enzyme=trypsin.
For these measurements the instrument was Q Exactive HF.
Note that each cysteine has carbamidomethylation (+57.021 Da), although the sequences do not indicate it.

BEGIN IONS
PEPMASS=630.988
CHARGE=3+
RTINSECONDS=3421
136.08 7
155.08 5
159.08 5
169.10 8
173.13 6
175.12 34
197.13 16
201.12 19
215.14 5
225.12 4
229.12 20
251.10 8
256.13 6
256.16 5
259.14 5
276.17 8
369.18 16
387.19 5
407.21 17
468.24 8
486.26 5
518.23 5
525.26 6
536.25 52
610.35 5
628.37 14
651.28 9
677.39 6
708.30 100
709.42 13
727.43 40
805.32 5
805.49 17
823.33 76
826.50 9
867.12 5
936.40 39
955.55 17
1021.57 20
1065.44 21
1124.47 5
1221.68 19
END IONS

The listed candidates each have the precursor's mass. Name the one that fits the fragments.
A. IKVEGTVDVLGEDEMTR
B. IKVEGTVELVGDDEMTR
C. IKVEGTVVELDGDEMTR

Option: C; peptide: IKVEGTVVELDGDEMTR.

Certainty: 99%
Fragment assignments:
175.12	y1 +R
276.17	y2 +T
407.21	y3 +M
536.25	y4 +E
651.28	y5 +D
708.30	y6 +G
823.33	y7 +D
936.40	y8 +L
1065.44	y9 +E
628.37	b6
727.43	b7 +V
826.50	b8 +V
955.55	b9 +E
259.14	y2-NH3
805.32	y7-H2O
610.35	b6-H2O
709.42	b7-H2O
159.08	int GT
173.13	int TV-CO
201.12	int TV
229.12	int VE
387.19	int VEGT